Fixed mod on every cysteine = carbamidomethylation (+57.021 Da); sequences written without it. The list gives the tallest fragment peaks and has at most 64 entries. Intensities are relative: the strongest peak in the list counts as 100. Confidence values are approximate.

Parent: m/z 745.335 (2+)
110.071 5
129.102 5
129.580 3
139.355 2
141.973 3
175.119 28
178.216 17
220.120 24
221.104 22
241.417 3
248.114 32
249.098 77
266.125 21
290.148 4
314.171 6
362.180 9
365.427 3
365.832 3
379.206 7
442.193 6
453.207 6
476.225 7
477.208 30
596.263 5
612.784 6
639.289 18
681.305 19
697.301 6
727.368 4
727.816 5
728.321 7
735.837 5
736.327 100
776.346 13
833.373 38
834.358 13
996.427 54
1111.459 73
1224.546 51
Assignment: QHIDYGHWYDR 0.95
Elemental formula: C68H88N20O19
Calculated mass: 1488.6535 Da
Backbone bonds with an ion: 10 of 10
Measured neutral mass: 1488.655 Da
Order not fixed by the main ion series: none
Matched peaks:
736.327 → parent-H2O 2+
249.098 → b2-NH3
1111.459 → y8
996.427 → y7
1224.546 → y9
833.373 → y6
248.114 → b2-H2O
477.208 → b4-NH3
175.119 → y1
266.125 → b2
681.305 → y10 2+
639.289 → y4
776.346 → y5
834.358 → b7-NH3
362.180 → b3-NH3
379.206 → b3
476.225 → b4-H2O
453.207 → y3
612.784 → y9 2+
697.301 → b6-NH3
110.071 → imm. H
290.148 → y2

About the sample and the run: Recorded for this sample: run type: standard; material: synthetic tryptic peptide pool. How were the spectra acquired? On Orbitrap Fusion ETD, using HCD. The peptides are synthetic standards.